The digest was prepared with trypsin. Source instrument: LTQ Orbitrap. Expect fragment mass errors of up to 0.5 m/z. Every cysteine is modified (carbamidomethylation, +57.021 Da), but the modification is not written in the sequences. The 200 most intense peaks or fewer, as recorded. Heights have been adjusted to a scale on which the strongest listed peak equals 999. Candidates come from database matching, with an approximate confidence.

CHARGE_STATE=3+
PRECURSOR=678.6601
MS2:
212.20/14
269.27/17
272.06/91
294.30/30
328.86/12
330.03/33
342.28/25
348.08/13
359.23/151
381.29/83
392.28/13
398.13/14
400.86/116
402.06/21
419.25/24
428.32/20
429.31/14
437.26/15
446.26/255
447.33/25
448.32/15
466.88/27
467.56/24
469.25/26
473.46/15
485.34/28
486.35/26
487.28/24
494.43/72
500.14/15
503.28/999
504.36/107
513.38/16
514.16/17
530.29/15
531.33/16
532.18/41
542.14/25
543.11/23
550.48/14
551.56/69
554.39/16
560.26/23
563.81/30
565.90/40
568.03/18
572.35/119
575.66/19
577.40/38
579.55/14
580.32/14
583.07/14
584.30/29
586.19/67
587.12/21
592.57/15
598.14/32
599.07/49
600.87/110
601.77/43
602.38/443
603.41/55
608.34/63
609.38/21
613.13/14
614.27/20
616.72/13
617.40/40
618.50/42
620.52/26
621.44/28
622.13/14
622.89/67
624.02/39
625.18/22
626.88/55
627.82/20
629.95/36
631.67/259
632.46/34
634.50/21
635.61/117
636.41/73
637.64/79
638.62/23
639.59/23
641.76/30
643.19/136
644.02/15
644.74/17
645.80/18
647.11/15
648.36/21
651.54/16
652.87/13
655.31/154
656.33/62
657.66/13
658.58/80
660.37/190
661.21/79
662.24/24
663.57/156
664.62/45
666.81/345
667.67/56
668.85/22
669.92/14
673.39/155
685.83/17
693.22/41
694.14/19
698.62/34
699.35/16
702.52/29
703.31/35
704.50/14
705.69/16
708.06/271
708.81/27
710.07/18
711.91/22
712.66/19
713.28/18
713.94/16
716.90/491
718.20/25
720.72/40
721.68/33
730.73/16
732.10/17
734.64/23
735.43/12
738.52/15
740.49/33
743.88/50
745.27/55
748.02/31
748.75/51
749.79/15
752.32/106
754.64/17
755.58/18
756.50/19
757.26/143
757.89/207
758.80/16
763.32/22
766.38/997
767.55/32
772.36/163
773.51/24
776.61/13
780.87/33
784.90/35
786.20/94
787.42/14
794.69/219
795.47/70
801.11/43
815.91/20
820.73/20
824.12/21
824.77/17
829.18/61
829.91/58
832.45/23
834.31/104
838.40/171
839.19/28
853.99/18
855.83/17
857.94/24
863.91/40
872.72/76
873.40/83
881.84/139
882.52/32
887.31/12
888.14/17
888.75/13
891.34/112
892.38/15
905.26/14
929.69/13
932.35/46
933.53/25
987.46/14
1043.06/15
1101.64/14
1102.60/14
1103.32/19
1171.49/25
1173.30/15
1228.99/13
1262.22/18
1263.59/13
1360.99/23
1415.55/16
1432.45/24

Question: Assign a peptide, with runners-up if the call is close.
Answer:
  LFHYSDAGPNCVAVGSSPR: 99%

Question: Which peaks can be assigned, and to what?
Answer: y2 +PR (272.06), y3 +S (359.23), y4 +S (446.26), y5 +G (503.28), y6 +V (602.38), y7 +A (673.39), y8 +V (772.36), y9(2+) +C (466.88), y11(2+) +PN (572.35), y12(2+) +G (600.87), b5 (648.36), b6 +D (763.32), b7 +A (834.31), b8 +G (891.34), b11(2+) +PNC (631.67), b13(2+) +VA (716.90), b14(2+) +V (766.38), b15(2+) +G (794.69), b16(2+) +S (838.40), b17(2+) +S (881.84), y6-H2O (584.30), y7-H2O (655.31), b13-H2O(2+) (708.06), y4 M+1 (447.33), y5 M+1 (504.36), y6 M+1 (603.41), y8 M+1 (773.51), b8 M+1 (892.38)

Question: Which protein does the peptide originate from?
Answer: Uncharacterized protein (OsJ_28297, A3BVT2), residues 363 to 381 (shared; other genes: 1).

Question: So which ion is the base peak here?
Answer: m/z 503.28 is y5: the last 5 residues (GSSPR), charge 1+.